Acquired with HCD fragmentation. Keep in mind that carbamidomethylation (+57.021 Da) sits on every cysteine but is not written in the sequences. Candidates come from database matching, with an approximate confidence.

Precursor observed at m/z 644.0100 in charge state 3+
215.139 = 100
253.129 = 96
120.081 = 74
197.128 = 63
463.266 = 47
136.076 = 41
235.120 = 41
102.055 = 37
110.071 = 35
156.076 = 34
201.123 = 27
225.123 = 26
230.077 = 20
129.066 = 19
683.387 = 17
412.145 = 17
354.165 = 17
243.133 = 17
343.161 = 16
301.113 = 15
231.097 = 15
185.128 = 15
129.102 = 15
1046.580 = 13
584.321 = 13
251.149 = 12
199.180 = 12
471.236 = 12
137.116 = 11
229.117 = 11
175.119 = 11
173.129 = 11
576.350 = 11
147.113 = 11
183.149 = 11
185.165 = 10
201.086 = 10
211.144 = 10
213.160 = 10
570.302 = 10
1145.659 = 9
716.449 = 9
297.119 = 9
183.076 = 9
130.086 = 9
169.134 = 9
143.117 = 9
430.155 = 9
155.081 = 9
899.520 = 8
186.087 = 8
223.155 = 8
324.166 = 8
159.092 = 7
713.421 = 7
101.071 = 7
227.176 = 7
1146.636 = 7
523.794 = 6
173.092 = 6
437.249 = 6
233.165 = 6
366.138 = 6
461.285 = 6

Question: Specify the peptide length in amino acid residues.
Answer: It has 17 residues.

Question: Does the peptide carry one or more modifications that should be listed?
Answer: No modifications to list.

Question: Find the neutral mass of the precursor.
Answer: 1929.008 Da, i.e. (m/z − 1.00728) × 3.

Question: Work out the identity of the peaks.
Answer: 156.076 = y1 +H, 253.129 = y2 +P, 463.266 = y4 +PL, 576.350 = y5 +I, 713.421 = y6 +H, 899.520 = y8 +SV, 1046.580 = y9 +F, 523.794 = y9++, 1145.659 = y10 +V, 243.133 = b2 +EI, 235.120 = y2-H2O, 225.123 = b2-H2O, 354.165 = b3-H2O, 102.055 = a1, 215.139 = a2, 173.092 = int. EA-CO, 183.076 = int. EA-H2O, 183.149 = int. IP-CO, 185.165 = int. IV-CO, 186.087 = int. AN, 201.086 = int. EA, 201.123 = int. DI-CO, 211.144 = int. IP, 213.160 = int. IV, 223.155 = int. HI-CO, 229.117 = int. DI, 230.077 = int. ND, 251.149 = int. HI, 301.113 = int. AND, 324.166 = int. SVH, 343.161 = int. NDI, 430.155 = int. EAND, 437.249 = int. SVHI, 461.285 = int. HIPL, 471.236 = int. FSVH, 110.071 = immonium H, 120.081 = immonium F

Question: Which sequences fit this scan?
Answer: EIEANDIVFSVHIPLPH, 0.99